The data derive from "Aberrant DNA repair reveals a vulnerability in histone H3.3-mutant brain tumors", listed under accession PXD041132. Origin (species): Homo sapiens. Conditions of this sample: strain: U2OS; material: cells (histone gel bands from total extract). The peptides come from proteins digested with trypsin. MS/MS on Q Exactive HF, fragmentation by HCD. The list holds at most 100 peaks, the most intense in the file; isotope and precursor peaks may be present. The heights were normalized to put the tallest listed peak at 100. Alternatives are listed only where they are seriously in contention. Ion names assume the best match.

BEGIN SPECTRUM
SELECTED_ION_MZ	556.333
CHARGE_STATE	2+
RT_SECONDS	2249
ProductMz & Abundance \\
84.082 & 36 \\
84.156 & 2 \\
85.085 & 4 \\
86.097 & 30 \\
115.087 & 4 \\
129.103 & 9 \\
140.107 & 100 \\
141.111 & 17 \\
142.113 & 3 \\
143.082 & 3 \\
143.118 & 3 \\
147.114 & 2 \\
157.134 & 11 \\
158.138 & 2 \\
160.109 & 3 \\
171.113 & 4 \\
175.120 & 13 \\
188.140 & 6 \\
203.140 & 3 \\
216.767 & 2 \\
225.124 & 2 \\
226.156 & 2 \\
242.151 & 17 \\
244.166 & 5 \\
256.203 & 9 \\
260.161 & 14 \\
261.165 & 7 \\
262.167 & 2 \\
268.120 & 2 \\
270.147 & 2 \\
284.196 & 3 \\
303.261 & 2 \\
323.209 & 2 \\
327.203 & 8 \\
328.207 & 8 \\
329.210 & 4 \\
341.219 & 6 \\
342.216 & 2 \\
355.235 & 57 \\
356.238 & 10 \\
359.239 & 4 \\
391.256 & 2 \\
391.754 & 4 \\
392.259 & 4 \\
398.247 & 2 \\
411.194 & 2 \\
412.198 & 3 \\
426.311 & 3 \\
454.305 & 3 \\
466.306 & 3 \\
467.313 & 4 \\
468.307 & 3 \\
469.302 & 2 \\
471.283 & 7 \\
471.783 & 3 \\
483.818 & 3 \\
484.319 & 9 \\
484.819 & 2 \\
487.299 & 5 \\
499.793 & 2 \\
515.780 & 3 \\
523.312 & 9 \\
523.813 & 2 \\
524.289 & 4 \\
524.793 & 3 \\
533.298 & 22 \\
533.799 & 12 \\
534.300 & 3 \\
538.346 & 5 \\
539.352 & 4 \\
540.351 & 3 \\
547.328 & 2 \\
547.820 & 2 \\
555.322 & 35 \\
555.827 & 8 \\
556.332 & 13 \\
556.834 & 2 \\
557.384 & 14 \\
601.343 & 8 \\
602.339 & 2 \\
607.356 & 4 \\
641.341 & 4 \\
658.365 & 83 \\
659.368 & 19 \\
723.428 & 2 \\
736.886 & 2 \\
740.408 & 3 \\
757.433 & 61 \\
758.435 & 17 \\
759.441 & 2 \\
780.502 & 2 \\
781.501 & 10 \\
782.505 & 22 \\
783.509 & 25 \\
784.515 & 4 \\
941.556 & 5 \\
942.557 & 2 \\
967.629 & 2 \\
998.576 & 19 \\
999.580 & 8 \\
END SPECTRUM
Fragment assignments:
y1 +R	175.120
y2 +K[+56.0262]	359.239
y3 +Q	487.299
y4 +N	601.343
y5 +G	658.365
y6 +V	757.433
y7 +K[+56.0262]	941.556
y7^2+	471.283
y8 +G	998.576
y8^2+	499.793
b2 +IG	171.113
b3 +K[+56.0262]	355.235
b4 +V	454.305
y2-NH3	342.216
y5-NH3	641.341
y6-NH3	740.408
b6-H2O	607.356
a2	143.118
a4	426.311
precursor-H2O^2+	547.328
precursor-NH3^2+	547.820
precursor^2+	556.332
int GK[+56.0262]	242.151
int K[+56.0262]V-CO	256.203
int K[+56.0262]V	284.196
int GK[+56.0262]V	341.219
L/I immonium	86.097
b3 iso1	356.238
y7^2+ iso1	471.783
precursor^2+ iso1	556.834
y5 iso1	659.368
y6 iso1	758.435
y6 iso2	759.441
y7 iso1	942.557
y8 iso1	999.580
Peptide: IGK[+56.0262]VGNQK[+56.0262]R
Confidence: 90%
Alternatives: none close
Mods: propionylation on K3 and propionylation on K8
Calculated mass: 1110.6509 Da
Bond coverage: 8 of 8
Neutral mass: 1110.651 Da